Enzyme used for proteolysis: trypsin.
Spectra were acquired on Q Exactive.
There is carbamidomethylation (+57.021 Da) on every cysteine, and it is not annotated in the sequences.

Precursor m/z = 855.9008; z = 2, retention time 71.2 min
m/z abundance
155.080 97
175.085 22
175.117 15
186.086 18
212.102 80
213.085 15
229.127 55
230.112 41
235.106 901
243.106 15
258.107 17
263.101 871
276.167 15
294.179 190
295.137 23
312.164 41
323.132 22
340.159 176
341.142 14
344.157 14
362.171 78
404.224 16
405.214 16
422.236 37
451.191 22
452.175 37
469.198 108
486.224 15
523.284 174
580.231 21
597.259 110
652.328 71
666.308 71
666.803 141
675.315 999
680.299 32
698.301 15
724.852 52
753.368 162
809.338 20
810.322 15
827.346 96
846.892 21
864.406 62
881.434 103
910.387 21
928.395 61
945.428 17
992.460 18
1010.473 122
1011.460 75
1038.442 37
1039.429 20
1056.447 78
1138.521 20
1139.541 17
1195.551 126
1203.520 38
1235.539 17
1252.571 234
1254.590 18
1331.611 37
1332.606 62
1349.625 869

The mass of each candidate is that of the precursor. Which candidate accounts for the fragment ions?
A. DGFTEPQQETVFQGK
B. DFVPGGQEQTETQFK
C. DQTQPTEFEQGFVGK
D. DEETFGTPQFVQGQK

DFVPGGQEQTETQFK, option B.

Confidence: confident
Fragment matches: int. PG 155.080, int. GQ 186.086, int. PGG 212.102, int. QT 230.112, a2 235.106, int. GGQ 243.106, int. QE 258.107, b2 263.101, y2-H2O 276.167, y2 294.179, int. PGGQ 340.159, b3-H2O 344.157, b3 362.171, y3-H2O 404.224, y3-NH3 405.214, y3 422.236, int. PGGQE 469.198, y4 523.284, int. PGGQEQ 597.259, y5 652.328, y12-H2O 2+ 666.308, y12-NH3 2+ 666.803, y12 2+ 675.315, y13 2+ 724.852, y6 753.368, precursor-H2O 2+ 846.892, y7-NH3 864.406, y7 881.434, y8-H2O 992.460, y8 1010.473, y9 1138.521, y10 1195.551, y11-NH3 1235.539, y11 1252.571, y12-H2O 1331.611, y12-NH3 1332.606, y12 1349.625